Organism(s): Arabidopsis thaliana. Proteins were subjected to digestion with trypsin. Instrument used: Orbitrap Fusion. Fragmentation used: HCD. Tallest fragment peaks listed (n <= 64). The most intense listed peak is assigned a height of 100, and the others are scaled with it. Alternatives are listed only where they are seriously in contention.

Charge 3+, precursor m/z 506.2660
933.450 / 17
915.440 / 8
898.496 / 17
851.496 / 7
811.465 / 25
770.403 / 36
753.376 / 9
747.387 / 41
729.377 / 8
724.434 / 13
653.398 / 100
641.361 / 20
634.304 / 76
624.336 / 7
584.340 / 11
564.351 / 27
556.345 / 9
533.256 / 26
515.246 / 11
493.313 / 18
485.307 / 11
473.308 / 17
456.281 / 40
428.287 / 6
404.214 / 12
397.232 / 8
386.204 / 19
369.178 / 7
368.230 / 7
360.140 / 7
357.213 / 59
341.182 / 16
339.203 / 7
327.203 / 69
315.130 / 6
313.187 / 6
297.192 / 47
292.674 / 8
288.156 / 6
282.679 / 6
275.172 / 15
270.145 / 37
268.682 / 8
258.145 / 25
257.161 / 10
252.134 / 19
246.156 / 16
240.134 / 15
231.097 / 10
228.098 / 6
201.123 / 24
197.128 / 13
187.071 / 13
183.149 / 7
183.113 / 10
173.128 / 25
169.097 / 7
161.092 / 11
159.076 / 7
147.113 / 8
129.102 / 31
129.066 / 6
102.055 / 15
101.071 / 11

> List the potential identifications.
KEVVQGELTEEQK
Confidence: 99%

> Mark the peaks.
[(101.071, "immonium Q"), (102.055, "immonium E"), (129.102, "y1-H2O"), (147.113, "y1"), (240.134, "b2-H2O"), (257.161, "y2-H2O"), (258.145, "b2"), (275.172, "y2"), (292.674, "b5++"), (315.130, "int(QGE)"), (327.203, "int(VVQ)"), (339.203, "b3-H2O"), (357.213, "b3"), (360.140, "int(TEE)"), (386.204, "y3-H2O"), (404.214, "y3"), (428.287, "a4"), (456.281, "b4"), (515.246, "y4-H2O"), (533.256, "y4"), (584.340, "b5"), (624.336, "b6-NH3"), (634.304, "y5"), (641.361, "b6"), (729.377, "y6-H2O"), (747.387, "y6"), (753.376, "b7-NH3"), (770.403, "b7"), (915.440, "y8-H2O"), (933.450, "y8")]
Likely interfering peptide: LSSAPAKPVAA/2 at m/z 506.29, with y2 161.092, b2 201.123, b3 288.156, y5 485.307, y6 556.345, y7 653.398, y8 724.434, y9 811.465, b9 851.496, y10 898.496